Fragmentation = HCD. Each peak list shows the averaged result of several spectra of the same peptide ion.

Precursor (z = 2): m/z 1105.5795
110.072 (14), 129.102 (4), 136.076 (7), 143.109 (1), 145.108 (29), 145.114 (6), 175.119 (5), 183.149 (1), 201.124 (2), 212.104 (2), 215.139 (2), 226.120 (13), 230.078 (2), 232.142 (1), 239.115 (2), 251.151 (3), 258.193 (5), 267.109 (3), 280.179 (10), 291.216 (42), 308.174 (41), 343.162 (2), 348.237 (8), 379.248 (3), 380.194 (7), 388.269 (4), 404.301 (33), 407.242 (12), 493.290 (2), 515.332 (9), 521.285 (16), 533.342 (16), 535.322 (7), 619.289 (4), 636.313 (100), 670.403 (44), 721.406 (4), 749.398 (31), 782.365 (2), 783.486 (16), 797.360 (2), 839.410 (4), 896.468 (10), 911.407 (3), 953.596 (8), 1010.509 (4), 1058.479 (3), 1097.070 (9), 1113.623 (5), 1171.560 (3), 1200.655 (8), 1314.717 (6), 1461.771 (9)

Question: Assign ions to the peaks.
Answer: 291.216 is y1, 404.301 is y2, 533.342 is y3, 670.403 is y4, 783.486 is y5, 953.596 is y7, 1113.623 is y8, 1200.655 is y9, 1461.771 is y11, 308.174 is b1, 407.242 is b2, 521.285 is b3, 636.313 is b4, 749.398 is b5, 896.468 is b6, 1010.509 is b7, 839.410 is b13²⁺, 515.332 is y3-H2O, 619.289 is b4-NH3, 280.179 is a1, 379.248 is a2, 493.290 is a3, 721.406 is a5, 1097.070 is precursor-NH3²⁺, 230.078 is internal ND, 239.115 is internal HE-CO, 251.151 is internal IH, 267.109 is internal HE, 343.162 is internal NDI, 380.194 is internal IHE, 110.072 is imm. H, 136.076 is imm. Y, 145.108 is tag ion

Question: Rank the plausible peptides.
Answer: [iTRAQ4plex]-YVNDIFNSC[Carbamidomethyl]GIIHEIK[iTRAQ4plex] (99%)

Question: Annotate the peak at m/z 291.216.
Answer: It is y1 at m/z 291.216: the last residue (K), charge 1+.

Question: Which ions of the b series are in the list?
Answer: b1, b2, b3, b4, b5, b6, b7 and b13.